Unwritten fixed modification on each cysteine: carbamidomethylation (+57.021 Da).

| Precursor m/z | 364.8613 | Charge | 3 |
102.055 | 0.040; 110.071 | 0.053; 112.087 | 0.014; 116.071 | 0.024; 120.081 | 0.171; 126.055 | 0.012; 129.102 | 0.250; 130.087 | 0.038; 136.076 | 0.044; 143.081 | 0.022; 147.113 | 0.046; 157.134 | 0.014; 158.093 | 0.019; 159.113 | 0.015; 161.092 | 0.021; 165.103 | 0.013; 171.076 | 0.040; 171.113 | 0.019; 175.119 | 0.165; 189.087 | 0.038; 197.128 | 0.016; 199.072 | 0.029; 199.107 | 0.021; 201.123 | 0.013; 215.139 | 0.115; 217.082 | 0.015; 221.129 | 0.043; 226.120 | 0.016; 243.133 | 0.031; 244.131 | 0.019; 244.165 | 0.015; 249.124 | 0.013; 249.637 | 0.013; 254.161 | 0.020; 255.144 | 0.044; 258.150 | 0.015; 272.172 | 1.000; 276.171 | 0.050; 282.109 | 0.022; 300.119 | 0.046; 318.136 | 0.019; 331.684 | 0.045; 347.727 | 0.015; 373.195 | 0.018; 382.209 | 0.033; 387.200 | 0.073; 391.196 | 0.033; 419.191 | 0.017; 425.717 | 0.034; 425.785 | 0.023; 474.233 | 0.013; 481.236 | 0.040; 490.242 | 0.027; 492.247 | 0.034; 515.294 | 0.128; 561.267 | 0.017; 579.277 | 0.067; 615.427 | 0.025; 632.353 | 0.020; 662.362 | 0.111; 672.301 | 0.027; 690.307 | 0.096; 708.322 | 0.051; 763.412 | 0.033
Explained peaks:
  272.172 y2
  120.081 immonium F
  175.119 y1
  515.294 y4
  215.139 a2
  662.362 y5
  387.200 y3
  276.171 internal-FK
  331.684 y5^2
  255.144 y2-NH3
  221.129 internal-TF-CO
  171.076 internal-ST-H2O
  481.236 y8-H2O^2
  102.055 immonium E
  189.087 internal-ST
  492.247 internal-TFKD
  763.412 y6
  391.196 internal-FKD
  382.209 y6^2
  243.133 b2
  199.072 internal-ES-H2O
  490.242 y8^2
  161.092 internal-ST-CO
  254.161 y2-H2O
  158.093 y1-NH3
  244.131 internal-KD
  217.082 internal-ES
  258.150 y4^2
  112.087 immonium R-NH3
  249.637 y4-NH3^2
  249.124 internal-TF
ID: LESTFKDPR
ID confidence: near certain, 99%
Alternatives: none found
Elemental formula: C48H77N13O16
Theoretical neutral mass: 1091.5611 Da
Precursor mass error: +0.9 ppm
Share of listed intensity explained: 68%
Cleavages seen: 8 of 8
Neutral mass: 1091.562 Da

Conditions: The sample: run type: standard; material: synthetic tryptic peptide pool. How were the spectra acquired? On Orbitrap Fusion ETD, using HCD. The sample consists of synthetic peptides.